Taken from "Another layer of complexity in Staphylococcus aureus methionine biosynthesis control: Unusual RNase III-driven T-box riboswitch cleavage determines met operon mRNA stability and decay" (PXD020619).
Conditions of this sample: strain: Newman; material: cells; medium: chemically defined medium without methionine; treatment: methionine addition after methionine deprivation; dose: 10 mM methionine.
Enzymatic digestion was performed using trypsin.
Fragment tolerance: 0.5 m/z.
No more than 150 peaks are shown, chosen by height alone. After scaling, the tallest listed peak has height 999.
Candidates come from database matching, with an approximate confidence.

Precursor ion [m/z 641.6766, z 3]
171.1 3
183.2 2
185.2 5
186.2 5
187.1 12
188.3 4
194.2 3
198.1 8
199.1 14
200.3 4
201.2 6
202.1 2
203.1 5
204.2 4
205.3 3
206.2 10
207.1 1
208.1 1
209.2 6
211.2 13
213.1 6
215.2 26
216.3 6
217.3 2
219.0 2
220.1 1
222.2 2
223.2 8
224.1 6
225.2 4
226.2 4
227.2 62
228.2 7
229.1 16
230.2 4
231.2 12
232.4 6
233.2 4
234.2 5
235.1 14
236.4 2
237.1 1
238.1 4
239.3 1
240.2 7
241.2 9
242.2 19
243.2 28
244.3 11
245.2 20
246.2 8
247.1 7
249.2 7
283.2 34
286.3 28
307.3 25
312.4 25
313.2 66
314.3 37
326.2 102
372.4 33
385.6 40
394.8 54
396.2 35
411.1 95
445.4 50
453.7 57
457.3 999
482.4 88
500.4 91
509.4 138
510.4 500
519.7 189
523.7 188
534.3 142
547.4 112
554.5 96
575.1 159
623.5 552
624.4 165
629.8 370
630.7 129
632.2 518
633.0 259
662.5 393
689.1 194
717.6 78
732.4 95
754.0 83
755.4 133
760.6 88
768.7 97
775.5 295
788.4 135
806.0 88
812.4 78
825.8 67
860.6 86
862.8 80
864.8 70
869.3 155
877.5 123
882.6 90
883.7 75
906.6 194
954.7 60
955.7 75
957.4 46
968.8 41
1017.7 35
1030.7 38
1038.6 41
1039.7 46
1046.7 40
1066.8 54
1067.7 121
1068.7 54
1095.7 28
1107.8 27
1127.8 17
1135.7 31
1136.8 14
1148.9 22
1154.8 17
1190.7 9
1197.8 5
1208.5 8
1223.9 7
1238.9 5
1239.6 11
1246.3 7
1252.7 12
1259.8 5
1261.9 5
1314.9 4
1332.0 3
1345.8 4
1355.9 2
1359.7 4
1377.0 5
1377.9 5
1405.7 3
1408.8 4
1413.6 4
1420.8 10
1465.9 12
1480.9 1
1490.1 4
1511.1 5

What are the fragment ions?
313.2 [y2] | 547.4 [y4] | 662.5 [y5] | 775.5 [y6] | 906.6 [y7] | 1135.7 [y9] | 760.6 [y13++] | 307.3 [b3] | 717.6 [b7] | 445.4 [b9++] | 1148.9 [b11] | 575.1 [b11++] | 689.1 [b13++] | 732.4 [b14++] | 806.0 [b15++] | 500.4 [b10-H2O++] | 1136.8 [y9 13C]

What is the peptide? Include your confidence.
LGK[Label:13C(6)15N(2)]PVITATQMLDSM[Oxidation]QR[Label:13C(6)15N(4)], very high

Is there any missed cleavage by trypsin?
No.

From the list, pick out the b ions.
b3, b7, b9, b11, b13, b14 and b15.

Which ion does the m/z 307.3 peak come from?
Ion b3 is the peak at m/z 307.3: the first 3 residues (LGK), charge 1+.

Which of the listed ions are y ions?
y2, y4, y5, y6, y7, y9 and y13.